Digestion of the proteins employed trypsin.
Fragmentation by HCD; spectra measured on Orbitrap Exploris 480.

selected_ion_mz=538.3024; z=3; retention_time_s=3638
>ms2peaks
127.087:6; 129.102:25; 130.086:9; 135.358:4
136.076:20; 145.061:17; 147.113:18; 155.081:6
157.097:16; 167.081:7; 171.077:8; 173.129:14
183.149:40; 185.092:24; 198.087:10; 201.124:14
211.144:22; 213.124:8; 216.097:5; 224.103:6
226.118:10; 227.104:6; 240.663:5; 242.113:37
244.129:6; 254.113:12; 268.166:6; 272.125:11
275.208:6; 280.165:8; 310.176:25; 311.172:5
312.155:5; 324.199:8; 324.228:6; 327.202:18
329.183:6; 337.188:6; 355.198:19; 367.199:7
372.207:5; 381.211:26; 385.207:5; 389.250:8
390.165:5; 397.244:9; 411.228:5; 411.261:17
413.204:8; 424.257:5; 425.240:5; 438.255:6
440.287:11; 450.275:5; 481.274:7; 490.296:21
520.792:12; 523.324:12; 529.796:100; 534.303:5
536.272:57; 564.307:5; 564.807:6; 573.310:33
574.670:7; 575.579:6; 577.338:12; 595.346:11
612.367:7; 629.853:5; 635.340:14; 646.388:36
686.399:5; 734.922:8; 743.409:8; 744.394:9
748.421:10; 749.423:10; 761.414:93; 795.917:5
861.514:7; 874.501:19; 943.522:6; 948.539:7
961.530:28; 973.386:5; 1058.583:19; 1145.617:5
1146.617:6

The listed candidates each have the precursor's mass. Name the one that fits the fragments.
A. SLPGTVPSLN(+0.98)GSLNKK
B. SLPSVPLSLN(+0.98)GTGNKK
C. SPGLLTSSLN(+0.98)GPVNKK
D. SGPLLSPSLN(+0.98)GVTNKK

Choice D, SGPLLSPSLN(+0.98)GVTNKK. Tally of matched b and y ions: 14 for A, 5 for B, 10 for C and 20 for D.

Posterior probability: 99%
Explained peaks: 147.113 (y_1), 275.208 (y_2), 389.250 (y_3), 490.296 (y_4), 646.388 (y_6), 761.414 (y_7), 381.211 (y_7 2+), 874.501 (y_8), 961.530 (y_9), 481.274 (y_9 2+), 1058.583 (y_10), 529.796 (y_10 2+), 1145.617 (y_11), 573.310 (y_11 2+), 629.853 (y_12 2+), 686.399 (y_13 2+), 734.922 (y_14 2+), 145.061 (b_2), 242.113 (b_3), 355.198 (b_4), 129.102 (y_1-H2O), 130.086 (y_1-NH3), 743.409 (y_7-H2O), 744.394 (y_7-NH3), 372.207 (y_7-H2O 2+), 943.522 (y_9-H2O), 520.792 (y_10-H2O 2+), 564.307 (y_11-H2O 2+), 224.103 (b_3-H2O), 337.188 (b_4-H2O), 450.275 (b_5-H2O), 327.202 (a_4), 127.087 (int. GP-CO), 155.081 (int. GP), 157.097 (int. GV), 167.081 (int. SP-H2O), 173.129 (int. LS-CO), 183.149 (int. PL-CO), 185.092 (int. SP), 198.087 (int. TN-H2O), 201.124 (int. LS), 211.144 (int. PL), 216.097 (int. TN), 254.113 (int. SPS-H2O), 268.166 (int. GPL), 272.125 (int. SPS), 324.228 (int. PLL), 385.207 (int. LSPS), 411.261 (int. PLLS), 413.204 (int. PSLN(+0.98)), 595.346 (int. PLLSPS), 564.807 (y_11-H2O 2+ iso1), 1146.617 (y_11 iso1)